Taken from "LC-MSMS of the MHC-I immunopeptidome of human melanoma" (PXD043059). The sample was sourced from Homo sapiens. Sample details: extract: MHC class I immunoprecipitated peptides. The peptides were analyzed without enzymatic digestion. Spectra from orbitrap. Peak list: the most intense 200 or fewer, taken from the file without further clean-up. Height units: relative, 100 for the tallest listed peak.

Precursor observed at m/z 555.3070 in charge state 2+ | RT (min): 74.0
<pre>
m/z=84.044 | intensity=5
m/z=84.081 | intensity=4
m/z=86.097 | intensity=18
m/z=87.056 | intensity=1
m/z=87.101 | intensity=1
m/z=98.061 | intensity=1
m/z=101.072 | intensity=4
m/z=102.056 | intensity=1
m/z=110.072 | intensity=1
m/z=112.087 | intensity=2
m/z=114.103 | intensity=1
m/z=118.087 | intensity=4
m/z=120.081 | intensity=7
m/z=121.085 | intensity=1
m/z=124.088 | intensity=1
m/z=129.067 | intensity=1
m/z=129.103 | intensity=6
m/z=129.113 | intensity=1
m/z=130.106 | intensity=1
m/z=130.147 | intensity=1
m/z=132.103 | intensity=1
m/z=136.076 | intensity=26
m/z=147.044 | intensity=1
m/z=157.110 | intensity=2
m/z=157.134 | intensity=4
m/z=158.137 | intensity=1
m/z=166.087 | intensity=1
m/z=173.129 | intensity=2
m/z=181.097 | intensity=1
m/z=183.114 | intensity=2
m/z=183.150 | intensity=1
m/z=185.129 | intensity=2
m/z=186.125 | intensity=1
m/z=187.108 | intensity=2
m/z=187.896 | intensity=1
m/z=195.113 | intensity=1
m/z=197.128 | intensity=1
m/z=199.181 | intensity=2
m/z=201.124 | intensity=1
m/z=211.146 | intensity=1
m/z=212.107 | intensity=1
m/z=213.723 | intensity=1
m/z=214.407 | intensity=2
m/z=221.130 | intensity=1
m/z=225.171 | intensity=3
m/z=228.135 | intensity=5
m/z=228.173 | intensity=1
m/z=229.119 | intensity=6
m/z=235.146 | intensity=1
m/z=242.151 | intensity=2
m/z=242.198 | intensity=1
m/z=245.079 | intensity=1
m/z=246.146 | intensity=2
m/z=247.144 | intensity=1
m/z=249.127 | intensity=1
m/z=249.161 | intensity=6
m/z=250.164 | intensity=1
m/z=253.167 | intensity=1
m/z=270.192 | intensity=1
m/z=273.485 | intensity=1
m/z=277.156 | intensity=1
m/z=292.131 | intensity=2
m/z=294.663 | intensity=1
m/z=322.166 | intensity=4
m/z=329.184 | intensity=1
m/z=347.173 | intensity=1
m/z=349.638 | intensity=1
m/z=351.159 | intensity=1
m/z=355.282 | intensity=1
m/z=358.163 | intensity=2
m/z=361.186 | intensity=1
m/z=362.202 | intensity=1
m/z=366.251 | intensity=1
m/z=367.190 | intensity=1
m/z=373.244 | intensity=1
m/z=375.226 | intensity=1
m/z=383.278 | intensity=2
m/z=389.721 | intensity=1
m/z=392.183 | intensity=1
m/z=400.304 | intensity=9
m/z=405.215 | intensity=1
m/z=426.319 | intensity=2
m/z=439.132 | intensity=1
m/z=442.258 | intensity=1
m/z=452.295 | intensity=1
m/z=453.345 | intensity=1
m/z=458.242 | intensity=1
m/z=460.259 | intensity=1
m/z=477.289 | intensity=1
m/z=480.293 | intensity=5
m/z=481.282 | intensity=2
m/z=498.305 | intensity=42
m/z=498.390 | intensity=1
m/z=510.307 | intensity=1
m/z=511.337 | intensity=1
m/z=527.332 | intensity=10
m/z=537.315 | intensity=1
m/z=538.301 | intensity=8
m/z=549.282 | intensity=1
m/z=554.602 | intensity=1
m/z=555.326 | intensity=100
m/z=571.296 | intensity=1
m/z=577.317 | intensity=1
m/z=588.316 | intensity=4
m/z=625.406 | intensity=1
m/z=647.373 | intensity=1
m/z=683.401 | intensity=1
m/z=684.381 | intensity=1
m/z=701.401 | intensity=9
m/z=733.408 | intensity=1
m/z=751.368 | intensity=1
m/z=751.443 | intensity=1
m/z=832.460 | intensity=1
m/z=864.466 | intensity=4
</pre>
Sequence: KMSLQLYQV
Chance of being right: 99%
Modifications: none | Elemental formula: C50H84N12O14S | Calculated mass: 1108.5951 Da | Precursor mass error: +3.9 ppm | Bond coverage: 6 of 8 | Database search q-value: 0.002 | Taxon: Homo sapiens | Observed mass: 1108.599 Da | Residues the ladder does not order: K1-S3
Fragment annotation:
84.044 Q-NH3 immonium
84.081 K-NH3 immonium
86.097 L/I immonium
87.101 L/I immonium iso1
101.072 Q immonium
118.087 y1
136.076 Y immonium
228.135 y2-H2O
229.119 y2-NH3
246.146 y2
294.663 b5^2
329.184 internal SLQ
347.173 b3
392.183 y3-NH3
405.215 internal QLY
460.259 b4
571.296 b5-NH3
588.316 b5
683.401 b6-H2O
684.381 b6-NH3
701.401 b6
832.460 y7-H2O
864.466 b7